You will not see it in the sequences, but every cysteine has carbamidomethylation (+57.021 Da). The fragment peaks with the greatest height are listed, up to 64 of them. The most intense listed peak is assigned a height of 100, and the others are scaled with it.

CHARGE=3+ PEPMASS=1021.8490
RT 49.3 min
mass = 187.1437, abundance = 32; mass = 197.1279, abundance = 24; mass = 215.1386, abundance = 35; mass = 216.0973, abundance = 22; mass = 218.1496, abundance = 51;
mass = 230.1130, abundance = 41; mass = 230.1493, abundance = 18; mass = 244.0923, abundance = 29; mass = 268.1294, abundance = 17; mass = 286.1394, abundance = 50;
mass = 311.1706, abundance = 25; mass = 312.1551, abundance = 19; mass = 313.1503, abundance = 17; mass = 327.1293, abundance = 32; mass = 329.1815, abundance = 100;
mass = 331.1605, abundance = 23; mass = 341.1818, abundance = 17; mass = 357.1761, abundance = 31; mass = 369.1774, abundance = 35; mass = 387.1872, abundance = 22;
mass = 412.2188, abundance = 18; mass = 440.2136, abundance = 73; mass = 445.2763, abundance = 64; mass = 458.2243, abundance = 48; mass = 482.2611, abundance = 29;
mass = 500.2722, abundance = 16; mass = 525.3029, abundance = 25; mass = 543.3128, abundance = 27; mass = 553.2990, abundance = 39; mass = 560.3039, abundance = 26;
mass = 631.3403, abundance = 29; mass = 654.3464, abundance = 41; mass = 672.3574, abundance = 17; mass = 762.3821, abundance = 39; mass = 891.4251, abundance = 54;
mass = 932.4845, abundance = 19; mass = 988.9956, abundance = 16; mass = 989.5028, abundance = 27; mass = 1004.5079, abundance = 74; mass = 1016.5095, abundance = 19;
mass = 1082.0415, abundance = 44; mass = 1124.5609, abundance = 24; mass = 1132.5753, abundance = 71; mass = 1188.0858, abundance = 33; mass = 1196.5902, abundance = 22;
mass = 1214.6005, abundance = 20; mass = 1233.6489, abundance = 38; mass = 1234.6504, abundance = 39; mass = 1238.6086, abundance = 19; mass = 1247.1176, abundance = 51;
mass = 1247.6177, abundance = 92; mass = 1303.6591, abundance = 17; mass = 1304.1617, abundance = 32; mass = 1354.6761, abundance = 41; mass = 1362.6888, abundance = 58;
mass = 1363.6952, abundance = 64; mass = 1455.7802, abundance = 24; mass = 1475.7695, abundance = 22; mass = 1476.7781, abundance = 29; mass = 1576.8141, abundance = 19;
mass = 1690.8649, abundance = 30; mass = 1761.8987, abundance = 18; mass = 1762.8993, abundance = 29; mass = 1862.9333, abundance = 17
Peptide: AN(deam)GLTLTQTWNTANTLETKIEMADNLAK
Confidence: high, 98%
Monoisotopic mass: 3062.5230 Da
Error: +0.7 ppm
Backbone bonds with an ion: 22 of 27
Precursor neutral mass: 3062.525 Da
Residues whose order the peaks leave open: A1-G3, T18-K19, N25-L26, A27-K28
Annotation: 187.1437 (internal-LT-CO); 197.1279 (internal-LT-H2O); 215.1386 (internal-LT); 216.0973 (a3); 218.1496 (y2); 230.1130 (internal-TQ); 230.1493 (internal-TK); 244.0923 (b3); 286.1394 (internal-N(deam)GL); 313.1503 (internal-TQT-H2O); 329.1815 (a4); 331.1605 (internal-TQT); 357.1761 (b4); 387.1872 (internal-N(deam)GLT); 440.2136 (b5-H2O); 445.2763 (y4); 458.2243 (b5); 553.2990 (b6-H2O); 560.3039 (y5); 631.3403 (y6); 654.3464 (b7-H2O); 672.3574 (b7); 762.3821 (y7); 891.4251 (y8); 988.9956 (y18^2); 989.5028 (y18^2+i); 1004.5079 (y9); 1082.0415 (y19^2); 1132.5753 (y20^2); 1188.0858 (y21-NH3^2); 1196.5902 (y21^2); 1233.6489 (y11); 1234.6504 (y11+i); 1238.6086 (y22-NH3^2); 1247.1176 (y22^2); 1247.6177 (y22^2+i); 1303.6591 (y23^2); 1304.1617 (y23^2+i); 1362.6888 (y12); 1363.6952 (y12+i); 1475.7695 (y13); 1476.7781 (y13+i); 1576.8141 (y14); 1690.8649 (y15); 1761.8987 (y16); 1762.8993 (y16+i); 1862.9333 (y17)

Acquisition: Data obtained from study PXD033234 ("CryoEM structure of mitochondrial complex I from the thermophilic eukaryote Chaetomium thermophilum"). Taxonomy: Thermochaetoides thermophila. Sample details: material: purified mitochondrial complex I. The protein sample was treated with trypsin for digestion. The fragmentation method was HCD, and the measurements were made on Orbitrap Fusion Lumos.